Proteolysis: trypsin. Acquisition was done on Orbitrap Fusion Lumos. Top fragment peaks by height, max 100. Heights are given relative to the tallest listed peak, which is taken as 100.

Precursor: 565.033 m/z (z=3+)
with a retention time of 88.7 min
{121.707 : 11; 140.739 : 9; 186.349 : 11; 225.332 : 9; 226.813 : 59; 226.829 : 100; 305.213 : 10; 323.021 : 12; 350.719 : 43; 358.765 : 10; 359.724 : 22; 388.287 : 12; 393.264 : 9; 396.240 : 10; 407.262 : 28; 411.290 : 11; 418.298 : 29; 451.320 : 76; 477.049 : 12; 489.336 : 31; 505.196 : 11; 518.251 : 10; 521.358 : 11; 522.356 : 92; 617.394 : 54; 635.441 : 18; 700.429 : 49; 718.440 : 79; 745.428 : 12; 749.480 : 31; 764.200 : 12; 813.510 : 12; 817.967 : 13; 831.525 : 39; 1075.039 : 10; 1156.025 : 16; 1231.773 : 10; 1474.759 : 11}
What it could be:
- [TMTpro]-IAQTLLNLAK[TMTpro] (99%)
Modifications: a TMTpro tag on the N-terminus and a TMTpro tag on K10
Molecular formula: C65[13C]14H139N15[15N]4O20
Calculated monoisotopic mass: 1692.0795 Da
Intensity explained: 52%
Bonds covered: 9 of 9
Ion assignments: y1 +K[TMTpro] = 451.32; y2 +A = 522.36; y3 +L = 635.44; y4 +N = 749.48; b1 +[TMTpro]-I = 418.30; b2 +A = 489.34; b3 +Q = 617.39; b4 +T = 718.44; b5 +L = 831.53; b4-H2O = 700.43; b5-H2O = 813.51; intact tag = 305.21